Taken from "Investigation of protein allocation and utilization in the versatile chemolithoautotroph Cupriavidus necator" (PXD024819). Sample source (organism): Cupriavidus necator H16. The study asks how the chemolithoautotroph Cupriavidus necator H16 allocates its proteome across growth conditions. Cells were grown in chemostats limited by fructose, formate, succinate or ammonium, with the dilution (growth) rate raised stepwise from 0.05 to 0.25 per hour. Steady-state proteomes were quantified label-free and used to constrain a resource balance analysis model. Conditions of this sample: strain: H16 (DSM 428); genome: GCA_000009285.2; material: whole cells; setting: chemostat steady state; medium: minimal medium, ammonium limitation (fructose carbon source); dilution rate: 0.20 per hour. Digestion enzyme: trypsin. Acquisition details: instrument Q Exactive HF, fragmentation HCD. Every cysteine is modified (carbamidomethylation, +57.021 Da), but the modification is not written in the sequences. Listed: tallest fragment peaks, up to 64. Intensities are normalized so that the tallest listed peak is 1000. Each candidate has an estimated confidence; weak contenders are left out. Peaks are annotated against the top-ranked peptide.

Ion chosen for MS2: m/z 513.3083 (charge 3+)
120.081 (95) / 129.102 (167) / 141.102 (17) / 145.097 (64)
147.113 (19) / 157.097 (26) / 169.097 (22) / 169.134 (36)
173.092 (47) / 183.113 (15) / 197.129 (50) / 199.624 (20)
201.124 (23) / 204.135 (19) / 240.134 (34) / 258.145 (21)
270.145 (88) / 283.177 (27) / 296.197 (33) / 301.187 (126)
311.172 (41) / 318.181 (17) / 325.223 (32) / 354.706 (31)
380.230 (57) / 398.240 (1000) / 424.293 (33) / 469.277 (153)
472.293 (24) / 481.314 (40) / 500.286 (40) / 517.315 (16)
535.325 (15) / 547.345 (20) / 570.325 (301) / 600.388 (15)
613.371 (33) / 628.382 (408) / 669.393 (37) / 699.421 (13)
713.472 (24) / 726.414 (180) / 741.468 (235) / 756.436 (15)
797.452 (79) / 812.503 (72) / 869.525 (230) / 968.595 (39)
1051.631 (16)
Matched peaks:
m/z 147.113: y1 +K
m/z 204.135: y2 +G
m/z 301.187: y3 +P
m/z 398.240: y4 +P
m/z 199.624: y4^2
m/z 469.277: y5 +A
m/z 570.325: y6 +T
m/z 669.393: y7 +V
m/z 726.414: y8 +G
m/z 797.452: y9 +A
m/z 325.223: b3 +KPV
m/z 424.293: b4 +V
m/z 481.314: b5 +G
m/z 628.382: b6 +F
m/z 741.468: b7 +I
m/z 812.503: b8 +A
m/z 869.525: b9 +G
m/z 968.595: b10 +V
m/z 535.325: b11^2 +T
m/z 129.102: y1-H2O
m/z 283.177: y3-H2O
m/z 380.230: y4-H2O
m/z 354.706: y8-H2O^2
m/z 1051.631: b11-H2O
m/z 600.388: a6
m/z 713.472: a7
m/z 141.102: internal-AP-CO
m/z 145.097: internal-TA-CO
m/z 157.097: internal-VG
m/z 169.097: internal-AP
m/z 169.134: internal-PV-CO
m/z 173.092: internal-TA
m/z 183.113: internal-VT-H2O
m/z 197.129: internal-PV
m/z 201.124: internal-VT
m/z 240.134: internal-GVT-H2O
m/z 258.145: internal-GVT
m/z 270.145: internal-TAP
m/z 296.197: internal-PVV
m/z 318.181: internal-GFI
m/z 500.286: internal-PVVGF
m/z 613.371: internal-PVVGFI
m/z 120.081: immonium F
Sequences that fit:
  KPVVGFIAGVTAPPGK | firm
Elemental formula: C73H120N18O18
Calculated monoisotopic mass: 1536.9028 Da
Precursor error: +0.2 ppm
Species: Cupriavidus necator